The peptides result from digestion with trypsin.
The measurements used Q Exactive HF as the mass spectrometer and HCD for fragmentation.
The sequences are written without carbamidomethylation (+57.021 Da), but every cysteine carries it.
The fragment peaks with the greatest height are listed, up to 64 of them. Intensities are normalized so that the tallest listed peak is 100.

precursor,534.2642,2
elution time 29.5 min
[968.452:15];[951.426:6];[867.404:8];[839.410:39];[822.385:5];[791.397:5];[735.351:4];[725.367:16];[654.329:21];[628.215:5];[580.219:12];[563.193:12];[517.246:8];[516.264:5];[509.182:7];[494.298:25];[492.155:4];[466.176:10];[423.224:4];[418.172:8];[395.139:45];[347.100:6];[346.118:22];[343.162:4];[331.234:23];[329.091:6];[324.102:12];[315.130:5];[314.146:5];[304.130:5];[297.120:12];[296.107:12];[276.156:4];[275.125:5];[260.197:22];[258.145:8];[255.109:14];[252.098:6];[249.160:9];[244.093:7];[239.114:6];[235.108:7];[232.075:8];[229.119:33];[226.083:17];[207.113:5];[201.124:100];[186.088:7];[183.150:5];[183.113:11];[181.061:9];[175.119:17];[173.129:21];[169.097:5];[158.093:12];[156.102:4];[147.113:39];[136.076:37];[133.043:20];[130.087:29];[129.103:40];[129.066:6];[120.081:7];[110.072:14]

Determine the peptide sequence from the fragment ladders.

Charge 2+ and m/z 534.2642 put the neutral mass of the precursor at 1066.514 Da.

y ions in order from the C-terminus, measured from water plus a proton (19.018):
y1 147.113: +128.095 = K
y2 260.197: +113.084 = L/I
y3 331.234: +71.037 = A
y4 494.298: +163.064 = Y
y5 654.329: +160.031 = C(+57.02)
y6 725.367: +71.038 = A
y7 839.410: +114.043 = N
y8 968.452: +129.042 = E
The gap from the last y ion to the whole peptide (MH+) is 99.07, which corresponds to V

Starting from a proton (1.007), the b series reads from the N-terminus:
b2 229.119: +228.112 = a gap that could be D + L/I, or E + V, or M + P
b3 343.162: +114.043 = N

The spectrum is assigned to VENACYALK, calculated mass 1066.512 Da. The steps do not tell L from I, so the letters chosen there are not shown by the ladders.

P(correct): 0.99
Ions assigned: 129.103 [y1-18] | 130.087 [y1-17] | 133.043 [imm. C(cam)] | 136.076 [imm. Y] | 147.113 [y1] | 158.093 [internal-NA-28] | 186.088 [internal-NA] | 201.124 [a2] | 207.113 [internal-YA-28] | 226.083 [internal-EN-18] | 229.119 [b2] | 232.075 [internal-AC] | 235.108 [internal-YA] | 244.093 [internal-EN] | 260.197 [y2] | 296.107 [internal-CY-28] | 297.120 [internal-ENA-18] | 315.130 [internal-ENA] | 324.102 [internal-CY] | 331.234 [y3] | 343.162 [b3] | 346.118 [internal-NAC] | 395.139 [internal-ACY] | 466.176 [internal-ACYA] | 494.298 [y4] | 509.182 [internal-NACY] | 654.329 [y5] | 725.367 [y6] | 822.385 [y7-17] | 839.410 [y7] | 951.426 [y8-17] | 968.452 [y8]